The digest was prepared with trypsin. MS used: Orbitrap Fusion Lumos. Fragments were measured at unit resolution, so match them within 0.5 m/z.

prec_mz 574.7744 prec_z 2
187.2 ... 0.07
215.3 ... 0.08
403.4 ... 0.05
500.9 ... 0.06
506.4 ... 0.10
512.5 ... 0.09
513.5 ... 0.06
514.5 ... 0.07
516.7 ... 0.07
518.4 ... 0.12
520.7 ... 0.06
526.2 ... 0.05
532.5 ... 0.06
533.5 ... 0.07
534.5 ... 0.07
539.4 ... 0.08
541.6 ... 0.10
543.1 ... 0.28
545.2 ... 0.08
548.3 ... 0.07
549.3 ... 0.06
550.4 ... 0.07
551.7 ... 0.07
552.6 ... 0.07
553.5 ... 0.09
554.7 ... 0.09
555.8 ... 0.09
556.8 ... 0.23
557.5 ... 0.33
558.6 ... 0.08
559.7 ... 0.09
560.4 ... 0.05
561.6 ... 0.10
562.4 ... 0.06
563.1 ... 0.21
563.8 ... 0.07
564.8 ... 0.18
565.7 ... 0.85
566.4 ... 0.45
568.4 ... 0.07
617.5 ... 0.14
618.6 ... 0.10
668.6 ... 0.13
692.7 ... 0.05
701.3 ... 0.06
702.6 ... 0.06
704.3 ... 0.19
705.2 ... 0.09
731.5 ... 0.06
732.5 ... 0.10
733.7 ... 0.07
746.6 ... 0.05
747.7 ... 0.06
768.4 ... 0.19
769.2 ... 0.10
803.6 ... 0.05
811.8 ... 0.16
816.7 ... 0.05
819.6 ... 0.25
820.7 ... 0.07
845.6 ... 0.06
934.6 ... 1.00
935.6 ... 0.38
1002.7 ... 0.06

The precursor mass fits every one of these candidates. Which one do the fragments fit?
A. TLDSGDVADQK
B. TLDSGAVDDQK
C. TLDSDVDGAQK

C: TLDSDVDGAQK.

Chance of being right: 99%
Fragment ions: y9 934.6, precursor-18(2+) 565.7, y9 13C 935.6, y8 819.6, y6 617.5, y5 518.4, y7 732.5, b2 215.3, y8 13C 820.7, a2 187.2, b5-18 514.5, b10 1002.7, b8 803.6, b7 746.6, y4 403.4